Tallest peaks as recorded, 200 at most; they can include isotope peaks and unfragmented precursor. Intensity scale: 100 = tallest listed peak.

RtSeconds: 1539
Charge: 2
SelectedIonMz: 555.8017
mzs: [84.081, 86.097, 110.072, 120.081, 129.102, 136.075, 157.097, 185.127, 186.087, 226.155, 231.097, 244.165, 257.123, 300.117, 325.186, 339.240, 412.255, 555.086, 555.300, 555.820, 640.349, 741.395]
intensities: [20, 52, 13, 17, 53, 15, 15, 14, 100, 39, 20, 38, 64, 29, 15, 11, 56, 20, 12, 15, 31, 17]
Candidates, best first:
#1 ANALTPMPAPK (prob. 99%)
Mods: none
Formula: C49H83N13O14S
Calculated mass: 1109.5903 Da
Precursor error: -1.3 ppm
Cleavages seen: 6 of 10
Source protein: Phosphate-binding protein (CCNA_01583, A0A0H3C9T4)
Residues: 335-345
Protein's organism: Caulobacter vibrioides
Measured neutral mass: 1109.589 Da
Peak assignments: 84.081 -> immonium K-NH3; 86.097 -> immonium L/I; 129.102 -> y1-H2O; 185.127 -> internal AL; 186.087 -> b2; 226.155 -> y2-H2O; 244.165 -> y2; 257.123 -> b3; 412.255 -> y4; 640.349 -> y6; 741.395 -> y7

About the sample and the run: The sample was sourced from Caulobacter vibrioides. Protein digestion was performed with trypsin. MS2 spectra: HCD, acquired on Q Exactive Plus.